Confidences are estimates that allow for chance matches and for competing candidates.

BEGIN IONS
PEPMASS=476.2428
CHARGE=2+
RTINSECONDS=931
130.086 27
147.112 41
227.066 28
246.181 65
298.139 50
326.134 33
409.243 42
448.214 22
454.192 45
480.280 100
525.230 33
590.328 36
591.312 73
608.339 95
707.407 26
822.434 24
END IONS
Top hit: EDVQAYVK
Probability correct: 99%
Modified residues: none | Error: +0.1 ppm | Matched intensity: 85% | Bonds covered: 7 of 7 | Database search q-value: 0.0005 | Protein match: Dihydrolipoyllysine-residue acetyltransferase component of pyruvate dehydrogenase complex (aceF, P06959) | Position in protein: 359-366 | Observed mass: 950.471 Da | Order not shown by the fragments: none
Peak identities: {"y1": 147.11, "y2": 246.18, "y3": 409.24, "y4": 480.28, "y5": 608.34, "y6": 707.41, "y7": 822.43, "y1-NH3": 130.09, "y5-NH3": 591.31, "b2-H2O": 227.07, "b3-H2O": 326.13, "b4-H2O": 454.19, "b5-H2O": 525.23}

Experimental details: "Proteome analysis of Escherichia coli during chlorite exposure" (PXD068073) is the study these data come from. Sample species: Escherichia coli. Purified Spy bands digested with trypsin (SP3), SPE cleanup, 20 ng peptides; Vanquish Neo nanoLC, AuroraXT C18 column, 35 min gradient, Orbitrap Astral DDA. Protease used: trypsin. Spectra from Orbitrap Astral.